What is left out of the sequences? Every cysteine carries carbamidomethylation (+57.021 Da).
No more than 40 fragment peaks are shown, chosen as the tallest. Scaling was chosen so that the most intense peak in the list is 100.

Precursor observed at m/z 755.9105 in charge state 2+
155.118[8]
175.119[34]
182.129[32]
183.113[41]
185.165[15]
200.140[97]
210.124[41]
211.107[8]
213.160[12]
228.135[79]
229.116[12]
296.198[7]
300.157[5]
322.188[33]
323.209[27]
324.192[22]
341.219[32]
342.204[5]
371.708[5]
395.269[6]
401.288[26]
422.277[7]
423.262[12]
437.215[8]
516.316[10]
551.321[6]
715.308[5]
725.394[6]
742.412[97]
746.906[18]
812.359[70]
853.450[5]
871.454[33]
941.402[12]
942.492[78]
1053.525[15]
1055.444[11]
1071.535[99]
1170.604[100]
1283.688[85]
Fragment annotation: 175.12: y1, 185.17: VI-CO internal, 200.14: a2, 210.12: b2-H2O, 211.11: b2-NH3, 213.16: VI internal, 228.14: b2, 300.16: VEA internal, 323.21: b3-H2O, 324.19: b3-NH3, 341.22: b3, 342.20: IVE internal, 371.71: y6++, 401.29: y3, 422.28: b4-H2O, 423.26: b4-NH3, 516.32: y4, 551.32: b5-H2O, 742.41: y6, 746.91: precursor-H2O++, 853.45: y7-H2O, 871.45: y7, 942.49: y8, 1053.53: y9-H2O, 1071.54: y9, 1170.60: y10, 1283.69: y11
Likeliest peptide: QVIVEAEPEDIIR - 99%
Modifications: none | Molecular formula: C66H111N17O23 | Monoisotopic mass: 1509.8039 Da | Intensity explained: 80% | Cleavages seen: 9 of 12 | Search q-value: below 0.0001 | Protein: Programmed cell death protein 4 (A0A8R2M764) | Protein's organism: Bombyx mori | Neutral mass: 1509.806 Da

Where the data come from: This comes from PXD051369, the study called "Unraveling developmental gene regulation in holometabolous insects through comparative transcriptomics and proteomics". Taxonomy: Bombyx mori. The sample: material: whole animal; time: pupa, day 3 post-pupation; stage: pupa. The digesting enzyme was trypsin. Instrument and fragmentation method: Orbitrap Exploris 480, HCD.